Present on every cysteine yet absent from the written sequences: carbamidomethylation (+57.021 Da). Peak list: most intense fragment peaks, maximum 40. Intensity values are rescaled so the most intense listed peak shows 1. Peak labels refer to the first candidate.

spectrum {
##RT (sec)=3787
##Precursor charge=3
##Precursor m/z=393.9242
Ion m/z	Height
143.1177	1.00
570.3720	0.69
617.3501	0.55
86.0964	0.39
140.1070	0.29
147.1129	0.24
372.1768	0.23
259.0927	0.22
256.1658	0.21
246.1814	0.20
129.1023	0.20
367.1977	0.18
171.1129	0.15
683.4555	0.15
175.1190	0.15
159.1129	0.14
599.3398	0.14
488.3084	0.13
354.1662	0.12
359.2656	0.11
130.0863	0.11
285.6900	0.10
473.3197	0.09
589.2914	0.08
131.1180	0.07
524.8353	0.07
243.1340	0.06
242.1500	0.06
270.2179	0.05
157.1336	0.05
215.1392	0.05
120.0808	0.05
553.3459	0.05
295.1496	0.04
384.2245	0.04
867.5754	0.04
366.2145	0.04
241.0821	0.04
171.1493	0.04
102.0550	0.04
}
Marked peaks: 175.1190 is y1 +R, 473.3197 is y4 +GLK, 570.3720 is y5 +P, 285.6900 is y5^2, 683.4555 is y6 +I, 867.5754 is y7 +K[Propionyl], 242.1500 is b2 +IQ, 553.3459 is y5-NH3, 384.2245 is QAK[Propionyl] internal, 86.0964 is imm(L/I)
Possible peptides: {"IQAK[Propionyl]IPGLKR": "high"}
Modified residues: propionylation on K4
Chemical formula: C54H98N16O13
Calculated monoisotopic mass: 1178.7499 Da
Error: +0.7 ppm
Share of listed intensity explained: 26%
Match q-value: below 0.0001
Species: Homo sapiens
Observed mass: 1178.751 Da
Order not shown by the fragments: I1-Q2, G7-K9

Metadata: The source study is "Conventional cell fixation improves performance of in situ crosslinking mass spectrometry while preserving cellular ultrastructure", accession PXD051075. Organisms in this study: Escherichia coli and Homo sapiens. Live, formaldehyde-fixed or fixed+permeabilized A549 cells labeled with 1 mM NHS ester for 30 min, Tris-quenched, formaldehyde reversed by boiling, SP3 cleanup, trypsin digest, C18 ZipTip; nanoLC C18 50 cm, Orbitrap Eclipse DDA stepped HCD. Experimental condition: strain: A549; material: cells; treatment: 4% formaldehyde fixation; dose: 1 mM labeling reagent; time: 30 min labeling; medium: Ham's F-12K with 10% FBS. The protease used was trypsin. The fragmentation method was HCD, and the measurements were made on Orbitrap Eclipse.